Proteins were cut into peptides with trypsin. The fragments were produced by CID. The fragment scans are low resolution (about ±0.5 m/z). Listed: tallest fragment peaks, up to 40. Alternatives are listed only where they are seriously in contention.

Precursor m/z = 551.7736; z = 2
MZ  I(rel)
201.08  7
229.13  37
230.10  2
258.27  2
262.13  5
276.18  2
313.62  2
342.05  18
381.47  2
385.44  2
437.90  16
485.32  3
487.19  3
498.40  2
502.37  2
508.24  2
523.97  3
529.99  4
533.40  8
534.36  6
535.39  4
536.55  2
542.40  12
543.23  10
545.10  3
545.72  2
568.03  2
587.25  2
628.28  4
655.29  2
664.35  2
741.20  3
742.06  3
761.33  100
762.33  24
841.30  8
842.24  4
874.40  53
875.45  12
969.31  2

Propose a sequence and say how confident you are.
VEIPESWKD - 99%

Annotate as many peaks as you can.
m/z 201.08: a2
m/z 229.13: b2
m/z 262.13: y2
m/z 342.05: b3
m/z 437.90: y7²⁺
m/z 485.32: b8²⁺
m/z 655.29: b6
m/z 761.33: y6
m/z 762.33: y6+i
m/z 841.30: b7
m/z 842.24: b7+i
m/z 874.40: y7
m/z 875.45: y7+i